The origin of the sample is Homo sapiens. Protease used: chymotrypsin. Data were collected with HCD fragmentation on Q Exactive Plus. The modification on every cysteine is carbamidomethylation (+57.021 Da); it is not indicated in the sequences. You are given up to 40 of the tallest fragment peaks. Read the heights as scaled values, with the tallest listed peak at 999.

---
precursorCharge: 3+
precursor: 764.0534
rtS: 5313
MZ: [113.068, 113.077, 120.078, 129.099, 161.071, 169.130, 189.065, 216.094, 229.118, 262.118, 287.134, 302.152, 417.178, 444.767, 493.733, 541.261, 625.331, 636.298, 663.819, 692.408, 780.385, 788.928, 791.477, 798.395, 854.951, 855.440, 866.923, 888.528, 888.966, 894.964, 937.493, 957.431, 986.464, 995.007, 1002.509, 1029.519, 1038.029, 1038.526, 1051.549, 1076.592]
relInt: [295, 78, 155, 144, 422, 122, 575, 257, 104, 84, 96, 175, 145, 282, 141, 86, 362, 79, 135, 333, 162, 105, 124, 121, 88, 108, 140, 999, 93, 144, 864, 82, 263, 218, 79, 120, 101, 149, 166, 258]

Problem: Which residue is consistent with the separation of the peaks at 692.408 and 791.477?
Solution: Peak-to-peak difference 99.069; matches valine (V), residue mass 99.068.

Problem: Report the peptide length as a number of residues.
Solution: The peptide has 21 residues.

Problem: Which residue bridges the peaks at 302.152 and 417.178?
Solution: The match is aspartate (D): gap 115.026, residue mass 115.027.

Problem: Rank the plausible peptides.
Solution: GMLDPAEKDEKGMPVTARVVF
ID confidence: almost certain

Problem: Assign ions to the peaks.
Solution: int. LD = 229.118 | b3 = 302.152 | b4 = 417.178 | y8++ = 444.767 | int. PAEKD = 541.261 | b12++ = 636.298 | y6 = 692.408 | y14++ = 788.928 | y7 = 791.477 | y8 = 888.528 | y16++ = 888.966 | y17++ = 937.493 | b9 = 957.431 | y18++ = 995.007 | y19++ = 1051.549 | y10 = 1076.592